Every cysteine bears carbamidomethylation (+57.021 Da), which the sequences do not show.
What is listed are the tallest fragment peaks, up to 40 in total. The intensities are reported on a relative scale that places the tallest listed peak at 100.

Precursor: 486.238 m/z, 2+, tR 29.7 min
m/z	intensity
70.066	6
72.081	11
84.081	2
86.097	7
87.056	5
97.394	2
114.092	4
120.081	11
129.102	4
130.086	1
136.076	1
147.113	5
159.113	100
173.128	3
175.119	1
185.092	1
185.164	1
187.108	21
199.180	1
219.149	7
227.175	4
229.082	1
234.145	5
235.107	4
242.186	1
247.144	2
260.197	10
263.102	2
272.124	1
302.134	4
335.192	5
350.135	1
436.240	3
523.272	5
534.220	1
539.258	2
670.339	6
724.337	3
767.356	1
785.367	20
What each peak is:
m/z 147.113: y1
m/z 234.145: y2
m/z 335.192: y3
m/z 436.240: y4
m/z 523.272: y5
m/z 670.339: y6
m/z 785.367: y7
m/z 187.108: b2
m/z 302.134: b3
m/z 129.102: y1-H2O
m/z 130.086: y1-NH3
m/z 767.356: y7-H2O
m/z 159.113: a2
m/z 235.107: internal FS
m/z 263.102: internal DF
m/z 350.135: internal DFS
m/z 72.081: Imm-V
m/z 84.081: Imm-K-NH3
m/z 120.081: Imm-F
Ranking:
#1 SVDFSTTSK (secure)
Modifications: none
Elemental formula: C41H66N10O17
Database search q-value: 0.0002
From protein: propionyl-CoA carboxylase (PLOB_00015632, A0ABN8R784)
Position in protein: 577-585
Organism: Porites lobata
Neutral mass: 970.461 Da
Order taken from the database: S1-V2

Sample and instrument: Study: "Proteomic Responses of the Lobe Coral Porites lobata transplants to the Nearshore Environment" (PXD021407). Taxon: Porites lobata. The sample: material: coral fragment; extract: host S9 post-mitochondrial protein fraction, tryptic digest. Cleaved with trypsin. The spectra come from Q Exactive, and fragmentation was by HCD.